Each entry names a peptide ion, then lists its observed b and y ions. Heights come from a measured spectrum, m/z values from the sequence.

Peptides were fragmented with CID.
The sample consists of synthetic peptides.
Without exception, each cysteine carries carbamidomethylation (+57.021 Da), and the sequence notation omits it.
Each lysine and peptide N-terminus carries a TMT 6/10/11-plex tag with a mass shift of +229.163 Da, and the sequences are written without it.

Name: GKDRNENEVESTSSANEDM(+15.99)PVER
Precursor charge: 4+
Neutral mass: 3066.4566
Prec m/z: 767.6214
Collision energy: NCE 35
| mz | Int. | ion |
| ----- | ----- | ----- |
| 304.162 | 64 | y2 |
| 324.163 | 21 | y5++ |
| 380.242 | 21 | b3++ |
| 386.893 | 11 | b6+++ |
| 446.197 | 11 | y7++ |
| 467.921 | 21 | b8+++ |
| 500.283 | 553 | y4 |
| 500.944 | 106 | b9+++ |
| 503.219 | 74 | y8++ |
| 538.737 | 74 | y9++ |
| 543.958 | 138 | b10+++ |
| 572.969 | 106 | b11+++ |
| 579.835 | 32 | b6++ |
| 582.253 | 42 | y10++ |
| 606.651 | 266 | b12+++ |
| 625.770 | 53 | y11++ |
| 635.662 | 351 | b13+++ |
| 647.318 | 276 | y5 |
| 664.673 | 425 | b14+++ |
| 676.293 | 74 | y12++ |
| 688.352 | 999 | b15+++ |
| 701.378 | 32 | b8++ |
| 726.366 | 584 | b16+++ |
| 750.912 | 74 | b9++ |
| 759.477 | 85 | b3 |
| 762.345 | 11 | y6 |
| 807.723 | 308 | b18+++ |
| 815.433 | 181 | b10++ |
| 856.734 | 967 | b19+++ |
| 858.949 | 42 | b11++ |
| 889.085 | 21 | b20+++ |
| 891.388 | 159 | y7 |
| 909.473 | 64 | b12++ |
| 922.108 | 404 | b21+++ |
| 952.989 | 106 | b13++ |
| 965.122 | 308 | b22+++ |
| 996.505 | 117 | b14++ |
| 1005.431 | 372 | y8 |
| 1032.024 | 298 | b15++ |
| 1076.468 | 96 | y9 |
| 1076.950 | 32 | y19++ |
| 1089.045 | 64 | b16++ |
| 1153.567 | 21 | b17++ |
| 1155.001 | 11 | y20++ |
| 1163.500 | 64 | y10 |
| 1211.080 | 21 | b18++ |
| 1250.532 | 42 | y11 |
| 1284.598 | 32 | b19++ |
//

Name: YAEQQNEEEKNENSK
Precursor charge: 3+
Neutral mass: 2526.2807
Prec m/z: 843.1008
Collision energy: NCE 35
| mz | Int. | ion |
| ----- | ----- | ----- |
| 376.276 | 163 | y1 |
| 393.234 | 209 | b1 |
| 463.308 | 256 | y2 |
| 464.271 | 93 | b2 |
| 577.351 | 256 | y3 |
| 589.351 | 720 | y6++ |
| 593.313 | 627 | b3 |
| 653.872 | 349 | y7++ |
| 706.393 | 349 | y4 |
| 718.393 | 256 | y8++ |
| 721.372 | 302 | b4 |
| 782.915 | 70 | y9++ |
| 820.436 | 999 | y5 |
| 849.430 | 186 | b5 |
| 854.433 | 46 | b10++ |
| 903.965 | 70 | y11++ |
| 911.455 | 256 | b11++ |
| 963.473 | 256 | b6 |
| 967.995 | 139 | y12++ |
| 975.976 | 488 | b12++ |
| 1032.516 | 93 | y13++ |
| 1032.997 | 488 | b13++ |
| 1068.034 | 674 | y14++ |
| 1076.513 | 46 | b14++ |
| 1092.516 | 256 | b7 |
| 1177.694 | 767 | y6 |
| 1221.558 | 163 | b8 |
| 1306.737 | 23 | y7 |
| 1350.601 | 163 | b9 |
| 1435.779 | 23 | y8 |
//

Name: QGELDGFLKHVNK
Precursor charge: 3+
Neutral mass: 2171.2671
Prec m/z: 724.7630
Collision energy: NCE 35
| mz | Int. | ion |
| ----- | ----- | ----- |
| 358.229 | 40 | b1 |
| 376.276 | 100 | y1 |
| 415.250 | 30 | b2 |
| 490.319 | 240 | y2 |
| 542.356 | 70 | y5++ |
| 544.293 | 80 | b3 |
| 589.387 | 140 | y3 |
| 598.898 | 70 | y6++ |
| 657.377 | 50 | b4 |
| 672.432 | 120 | y7++ |
| 700.943 | 999 | y8++ |
| 758.456 | 40 | y9++ |
| 772.404 | 470 | b5 |
| 792.451 | 200 | b10++ |
| 814.998 | 110 | y10++ |
| 829.425 | 30 | b6 |
| 841.985 | 140 | b11++ |
| 879.519 | 20 | y11++ |
| 899.007 | 120 | b12++ |
| 908.030 | 180 | y12++ |
| 976.494 | 20 | b7 |
| 1089.578 | 30 | b8 |
//

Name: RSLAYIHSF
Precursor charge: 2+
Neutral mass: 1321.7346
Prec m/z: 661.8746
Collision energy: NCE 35
| mz | Int. | ion |
| ----- | ----- | ----- |
| 253.118 | 20 | y2 |
| 329.216 | 10 | b4++ |
| 386.271 | 20 | b1 |
| 390.177 | 140 | y3 |
| 410.748 | 50 | b5++ |
| 467.290 | 190 | b6++ |
| 469.243 | 10 | y8++ |
| 473.303 | 10 | b2 |
| 503.261 | 20 | y4 |
| 535.819 | 999 | b7++ |
| 579.335 | 519 | b8++ |
| 586.387 | 30 | b3 |
| 737.362 | 10 | y6 |
| 820.488 | 170 | b5 |
| 850.446 | 10 | y7 |
| 933.572 | 609 | b6 |
| 937.478 | 40 | y8 |
| 1070.631 | 40 | b7 |
//

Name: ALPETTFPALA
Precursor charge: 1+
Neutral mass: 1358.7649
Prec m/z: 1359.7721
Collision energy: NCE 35
| mz | Int. | ion |
| ----- | ----- | ----- |
| 414.291 | 100 | b2 |
| 518.297 | 10 | y5 |
| 640.387 | 110 | b4 |
| 741.434 | 120 | b5 |
| 842.482 | 330 | b6 |
| 946.488 | 150 | y9 |
| 989.551 | 999 | b7 |
| 1059.572 | 60 | y10 |
| 1086.603 | 40 | b8 |
| 1157.640 | 250 | b9 |
| 1270.724 | 729 | b10 |
//